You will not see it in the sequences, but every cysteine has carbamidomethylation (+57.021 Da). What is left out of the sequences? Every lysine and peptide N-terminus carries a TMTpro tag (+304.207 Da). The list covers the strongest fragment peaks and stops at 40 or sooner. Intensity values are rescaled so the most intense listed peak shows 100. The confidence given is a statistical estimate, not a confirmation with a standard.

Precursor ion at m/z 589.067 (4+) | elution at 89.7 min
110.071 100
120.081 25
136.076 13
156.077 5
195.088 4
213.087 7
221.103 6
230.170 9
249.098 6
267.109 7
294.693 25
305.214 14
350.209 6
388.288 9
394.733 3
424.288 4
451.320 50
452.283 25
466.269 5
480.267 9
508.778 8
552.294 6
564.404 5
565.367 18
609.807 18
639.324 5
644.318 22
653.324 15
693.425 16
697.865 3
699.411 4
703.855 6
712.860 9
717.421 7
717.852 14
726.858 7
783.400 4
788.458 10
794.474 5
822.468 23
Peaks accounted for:
* 451.32 = y1
* 294.69 = y2²⁺
* 717.42 = y3
* 788.46 = y4
* 394.73 = y4²⁺
* 350.21 = y6³⁺
* 697.87 = y10²⁺
* 452.28 = b1
* 565.37 = b2
* 693.43 = b3
* 822.47 = b4
* 480.27 = b5²⁺
* 508.78 = b6²⁺
* 552.29 = b7²⁺
* 609.81 = b8²⁺
* 653.32 = b9²⁺
* 726.86 = b10²⁺
* 783.40 = b11²⁺
* 699.41 = y3-H2O
* 644.32 = b9-H2O²⁺
* 717.85 = b10-H2O²⁺
* 424.29 = a1
* 794.47 = a4
* 195.09 = internal HG
* 249.10 = internal EH-H2O
* 267.11 = internal EH
* 110.07 = imm. H
* 120.08 = imm. F
* 305.21 = tag ion
Best candidate: FLQEHGSDSFLAEHK - 99%
Formula: C94[13C]14H163N23[15N]4O31
Calculated mass: 2352.2359 Da
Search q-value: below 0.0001
Source protein: Peptidyl-prolyl cis-trans isomerase FKBP3 (FKBP3, Q00688)

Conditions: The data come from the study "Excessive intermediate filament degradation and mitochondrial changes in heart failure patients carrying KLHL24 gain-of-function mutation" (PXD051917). Taxon: Homo sapiens. Digestion: trypsin. MS/MS on Orbitrap Exploris 480, fragmentation by HCD.